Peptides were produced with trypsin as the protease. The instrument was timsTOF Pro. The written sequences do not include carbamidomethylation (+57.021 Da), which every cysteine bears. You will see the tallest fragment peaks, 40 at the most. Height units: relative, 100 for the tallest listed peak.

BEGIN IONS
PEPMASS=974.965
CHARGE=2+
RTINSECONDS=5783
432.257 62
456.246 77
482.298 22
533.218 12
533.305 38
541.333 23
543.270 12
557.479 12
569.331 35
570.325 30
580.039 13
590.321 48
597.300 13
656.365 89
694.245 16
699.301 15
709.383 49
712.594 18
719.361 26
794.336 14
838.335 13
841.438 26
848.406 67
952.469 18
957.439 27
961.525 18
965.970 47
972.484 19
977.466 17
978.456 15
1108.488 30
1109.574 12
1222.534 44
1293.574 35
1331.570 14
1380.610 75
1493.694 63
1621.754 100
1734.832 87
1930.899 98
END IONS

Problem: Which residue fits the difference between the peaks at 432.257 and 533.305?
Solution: Observed difference: 101.048. Matching residue: threonine (T). Residue mass: 101.048.

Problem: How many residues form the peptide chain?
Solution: Number of residues: 18.

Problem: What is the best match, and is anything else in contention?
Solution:
* DVLQLSANMEEEGTGISR (confidence 99%)

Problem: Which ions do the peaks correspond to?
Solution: y4 = 432.257; b4 = 456.246; y5 = 533.305; a5 = 541.333; b5 = 569.331; y6 = 590.321; b6 = 656.365; b7-H2O = 709.383; y7 = 719.361; b8 = 841.438; y8 = 848.406; parent-H2O²⁺ = 965.970; b9 = 972.484; y9 = 977.466; y10 = 1108.488; y11 = 1222.534; y12 = 1293.574; y13 = 1380.610; y14 = 1493.694; y15 = 1621.754; y16 = 1734.832

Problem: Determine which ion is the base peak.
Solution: m/z 1621.754 is labelled y15, which refers to the last 15 residues (QLSANMEEEGTGISR), charge 1+.